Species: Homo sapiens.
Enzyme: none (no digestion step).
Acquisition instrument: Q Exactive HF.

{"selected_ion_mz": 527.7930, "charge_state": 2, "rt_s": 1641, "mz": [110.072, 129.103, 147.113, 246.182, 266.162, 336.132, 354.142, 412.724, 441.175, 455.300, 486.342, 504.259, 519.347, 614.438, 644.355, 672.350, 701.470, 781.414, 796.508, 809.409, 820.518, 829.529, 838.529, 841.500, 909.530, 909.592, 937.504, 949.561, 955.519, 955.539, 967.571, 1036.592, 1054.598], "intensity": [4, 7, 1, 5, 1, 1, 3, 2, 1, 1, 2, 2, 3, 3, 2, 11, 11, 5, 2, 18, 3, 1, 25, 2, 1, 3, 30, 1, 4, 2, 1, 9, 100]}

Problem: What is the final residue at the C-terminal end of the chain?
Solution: V, that is, valine.

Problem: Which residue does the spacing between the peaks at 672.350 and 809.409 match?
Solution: A residue mass of 137.059, that of histidine (H), matches the observed gap of 137.059.

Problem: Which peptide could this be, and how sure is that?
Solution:
1. REAFPAHKV	confident, 98%

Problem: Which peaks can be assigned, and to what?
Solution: b8 937.504 | b7 809.409 | b6 672.350 | y2 246.182 | a7 781.414 | H immonium 110.072 | a6 644.355 | b4 504.259
Likely co-fragmented peptide: SEHSKVRLV, 2+, precursor 527.80. Ions: b3 354.142 | b4 441.175 | y4 486.342 | y5 614.438 | y6 701.470 | y7 838.529 | y8 967.571